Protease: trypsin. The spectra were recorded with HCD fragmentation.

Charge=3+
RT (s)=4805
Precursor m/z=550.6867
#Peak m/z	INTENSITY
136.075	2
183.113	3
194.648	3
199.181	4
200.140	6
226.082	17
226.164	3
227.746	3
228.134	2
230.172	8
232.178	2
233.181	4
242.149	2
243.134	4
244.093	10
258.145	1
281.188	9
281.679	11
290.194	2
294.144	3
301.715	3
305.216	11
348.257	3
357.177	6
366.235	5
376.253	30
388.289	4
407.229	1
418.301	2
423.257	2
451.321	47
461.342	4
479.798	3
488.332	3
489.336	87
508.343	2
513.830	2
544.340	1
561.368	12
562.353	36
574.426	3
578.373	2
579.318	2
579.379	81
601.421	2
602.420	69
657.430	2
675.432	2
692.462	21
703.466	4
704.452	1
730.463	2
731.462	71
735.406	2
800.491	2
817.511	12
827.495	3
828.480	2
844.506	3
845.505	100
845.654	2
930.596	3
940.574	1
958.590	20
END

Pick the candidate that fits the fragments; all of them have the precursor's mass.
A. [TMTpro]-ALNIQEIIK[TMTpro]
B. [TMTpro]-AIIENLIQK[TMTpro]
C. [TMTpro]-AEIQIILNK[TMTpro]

B - [TMTpro]-AIIENLIQK[TMTpro]. Matched b and y ions stand at 5 for A, 11 for B and 3 for C.

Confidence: 0.99
Peak identities: internal-NL-CO (200.140), internal-EN-H2O (226.082), y1²⁺ (226.164), internal-NL (228.134), internal-IQ (242.149), internal-IE (243.134), internal-EN (244.093), y2-NH3²⁺ (281.679), y2²⁺ (290.194), whole tag (305.216), a1 (348.257), internal-IEN (357.177), b1 (376.253), y1 (451.321), a2 (461.342), b2 (489.336), y2-H2O (561.368), y2-NH3 (562.353), a3 (574.426), y2 (579.379), b3 (602.420), y3-NH3 (675.432), y3 (692.462), a4 (703.466), b4 (731.462), a5 (817.511), b5-H2O (827.495), b5-NH3 (828.480), b5 (845.505), a6 (930.596), b6-H2O (940.574), b6 (958.590)